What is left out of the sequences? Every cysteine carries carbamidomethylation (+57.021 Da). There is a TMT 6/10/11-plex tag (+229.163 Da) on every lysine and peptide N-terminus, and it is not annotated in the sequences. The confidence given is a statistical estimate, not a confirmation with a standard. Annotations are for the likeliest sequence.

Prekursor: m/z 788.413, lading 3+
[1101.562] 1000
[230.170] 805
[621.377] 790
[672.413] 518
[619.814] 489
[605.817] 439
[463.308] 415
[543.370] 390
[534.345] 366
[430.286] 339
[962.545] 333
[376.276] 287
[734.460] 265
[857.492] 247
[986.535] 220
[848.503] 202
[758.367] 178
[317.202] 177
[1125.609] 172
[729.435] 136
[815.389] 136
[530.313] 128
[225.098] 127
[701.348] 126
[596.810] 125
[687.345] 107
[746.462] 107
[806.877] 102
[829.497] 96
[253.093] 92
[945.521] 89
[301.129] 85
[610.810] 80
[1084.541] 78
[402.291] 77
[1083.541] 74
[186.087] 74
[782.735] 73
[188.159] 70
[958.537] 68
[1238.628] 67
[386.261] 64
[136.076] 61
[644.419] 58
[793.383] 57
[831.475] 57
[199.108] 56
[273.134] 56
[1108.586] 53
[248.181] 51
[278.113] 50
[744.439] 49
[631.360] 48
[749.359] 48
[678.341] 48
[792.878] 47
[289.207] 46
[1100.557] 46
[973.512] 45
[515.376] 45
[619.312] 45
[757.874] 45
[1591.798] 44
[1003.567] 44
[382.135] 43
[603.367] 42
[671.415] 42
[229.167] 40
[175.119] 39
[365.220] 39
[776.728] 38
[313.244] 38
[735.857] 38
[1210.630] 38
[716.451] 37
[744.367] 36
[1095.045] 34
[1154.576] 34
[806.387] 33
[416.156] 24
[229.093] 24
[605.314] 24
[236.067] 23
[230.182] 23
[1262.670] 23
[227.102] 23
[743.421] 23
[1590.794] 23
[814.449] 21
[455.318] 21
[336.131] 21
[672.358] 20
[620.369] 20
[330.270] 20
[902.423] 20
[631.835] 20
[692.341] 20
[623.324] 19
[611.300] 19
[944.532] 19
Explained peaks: imm(Y) (136.076) | int GQ (186.087) | int DH-CO (225.098) | int NN (229.093) | cleaved tag (230.170) | int DH (253.093) | int HY-CO (273.134) | int YN (278.113) | a1+ (289.207) | int HY (301.129) | b1+ (317.202) | y1+ (376.276) | int EDH (382.135) | a2+ (402.291) | int DHY (416.156) | b2+ (430.286) | y2+ (463.308) | a3+ (515.376) | y3+ (534.345) | b3+ (543.370) | y4-H2O+ (603.367) | b9-H2O++ (610.810) | b9-NH3++ (611.300) | b9++ (619.814) | y4+ (621.377) | y9-NH3++ (623.324) | y9++ (631.835) | a4+ (644.419) | b4+ (672.413) | b10-H2O++ (692.341) | b10++ (701.348) | y5-H2O+ (716.451) | b5+ (729.435) | y5+ (734.460) | b11-H2O++ (749.359) | b11++ (758.367) | parent-NH3+++ (782.735) | b12-H2O++ (806.387) | b12-NH3++ (806.877) | b12++ (815.389) | a6+ (829.497) | y6-NH3+ (831.475) | y6+ (848.503) | b6+ (857.492) | y14-NH3++ (902.423) | y7-H2O+ (944.532) | y7-NH3+ (945.521) | a7+ (958.537) | y7+ (962.545) | b7+ (986.535) | b8-NH3+ (1084.541) | b8+ (1101.562) | y8-NH3+ (1108.586) | y8+ (1125.609) | a9+ (1210.630) | b9+ (1238.628) | y9+ (1262.670)
Putative IDs:
1. SLLEGQEDHYNNLSASK: confident
PTMs: only the fixed ones | Calculated mass: 2362.2170 Da | Intensity explained: 80% | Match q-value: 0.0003 | Taxon: Homo sapiens | Order not fixed by the main ion series: none

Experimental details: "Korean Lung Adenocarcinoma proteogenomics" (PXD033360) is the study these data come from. Organism: Homo sapiens. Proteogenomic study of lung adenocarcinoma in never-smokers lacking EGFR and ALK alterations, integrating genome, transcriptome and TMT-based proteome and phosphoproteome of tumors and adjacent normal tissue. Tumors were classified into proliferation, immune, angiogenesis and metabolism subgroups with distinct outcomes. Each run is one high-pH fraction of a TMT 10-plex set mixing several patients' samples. Recorded for this sample: material: lung tissue; clinical group: never-smoker lung adenocarcinoma without EGFR or ALK alteration; extract: tryptic peptides, high-pH reversed-phase fraction, global proteome; fraction: 12. Proteolysis was carried out with trypsin. The peptide ions were fragmented by HCD; the mass spectrometer was Q Exactive.